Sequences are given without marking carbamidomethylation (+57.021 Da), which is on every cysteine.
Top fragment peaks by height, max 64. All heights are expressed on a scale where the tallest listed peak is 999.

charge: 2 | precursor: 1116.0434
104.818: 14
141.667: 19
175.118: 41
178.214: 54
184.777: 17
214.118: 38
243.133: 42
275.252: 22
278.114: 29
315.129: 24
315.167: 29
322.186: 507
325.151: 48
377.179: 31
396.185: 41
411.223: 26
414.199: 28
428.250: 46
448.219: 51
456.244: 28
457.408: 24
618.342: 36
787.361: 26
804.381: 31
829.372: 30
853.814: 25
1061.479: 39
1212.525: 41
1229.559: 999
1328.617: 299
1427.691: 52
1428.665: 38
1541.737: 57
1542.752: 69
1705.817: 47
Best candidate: LEGGVAYNVVPATMSASFDFR (firm)
PTMs: none; Theoretical neutral mass: 2230.0729 Da; Stretches of unproven order: L1-E2, G3-V5, A6-Y7, P11-D19
Peak assignments:
- 175.12: y1
- 214.12: NV internal
- 243.13: b2
- 278.11: YN internal
- 322.19: y2
- 377.18: YNV internal
- 428.25: a5
- 448.22: VAYN internal
- 456.24: b5
- 787.36: b8-NH3
- 804.38: b8
- 1212.53: y11-NH3
- 1229.56: y11
- 1328.62: y12
- 1427.69: y13
- 1541.74: y14
- 1542.75: b16-H2O

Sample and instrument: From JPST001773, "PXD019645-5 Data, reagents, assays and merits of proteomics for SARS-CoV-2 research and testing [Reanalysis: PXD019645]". Cleaved with trypsin. The spectra were recorded on Orbitrap Fusion Lumos.